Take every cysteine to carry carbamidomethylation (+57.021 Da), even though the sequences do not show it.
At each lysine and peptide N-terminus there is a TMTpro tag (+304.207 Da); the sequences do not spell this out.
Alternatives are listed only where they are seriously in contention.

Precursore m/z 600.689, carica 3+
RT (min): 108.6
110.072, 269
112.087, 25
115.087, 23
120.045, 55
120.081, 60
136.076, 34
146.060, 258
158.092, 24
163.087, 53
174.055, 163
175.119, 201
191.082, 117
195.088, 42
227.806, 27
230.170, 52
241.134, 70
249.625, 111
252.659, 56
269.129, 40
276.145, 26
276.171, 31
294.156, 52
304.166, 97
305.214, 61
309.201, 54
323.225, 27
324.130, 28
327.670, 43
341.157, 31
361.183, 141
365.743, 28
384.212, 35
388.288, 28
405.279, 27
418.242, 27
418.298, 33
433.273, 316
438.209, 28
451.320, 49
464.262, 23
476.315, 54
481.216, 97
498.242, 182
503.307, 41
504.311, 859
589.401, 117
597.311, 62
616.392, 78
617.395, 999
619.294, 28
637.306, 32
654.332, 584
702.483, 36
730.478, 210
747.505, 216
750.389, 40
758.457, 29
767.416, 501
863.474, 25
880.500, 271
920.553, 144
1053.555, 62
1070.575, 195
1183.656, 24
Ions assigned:
110.072: Imm-H
112.087: Imm-R-NH3
158.092: y1-NH3
175.119: y1
195.088: internal HG
249.625: y4^2
276.171: internal IW[Trp->Kynurenin]-CO
294.156: internal GVH
304.166: internal IW[Trp->Kynurenin]
305.214: tag ion
324.130: internal HGE
327.670: y6^2
361.183: y3
384.212: y7^2
405.279: a1
433.273: b1
476.315: a2
481.216: y4-NH3
498.242: y4
504.311: b2
589.401: a3
597.311: y5
617.395: b3
637.306: y6-NH3
654.332: y6
702.483: a4
730.478: b4
750.389: y7-NH3
767.416: y7
863.474: y8-NH3
880.500: y8
920.553: b5
1053.555: y9-NH3
1070.575: y9
1183.656: y10
Possible identities:
1) QALIW[Trp->Kynurenin]LLGVHGER	fairly confident, 90%
Modifications: oxidation to kynurenine on W5 | Molecular formula: C76[13C]7H135N21[15N]2O21 | Share of listed intensity explained: 77% | Bond coverage: 11 of 12 | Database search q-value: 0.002 | Protein match: AP-4 complex subunit beta-1 (AP4B1, Q9Y6B7) | Residues: 437-449 | Organism: Homo sapiens | Neutral mass: 1799.045 Da

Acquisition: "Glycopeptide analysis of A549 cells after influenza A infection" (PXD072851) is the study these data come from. The sample: organism: Homo sapiens; influenza A virus; strain: A549; material: cells; fraction: F14. Cleavage enzyme: trypsin. The experiment used HCD for fragmentation.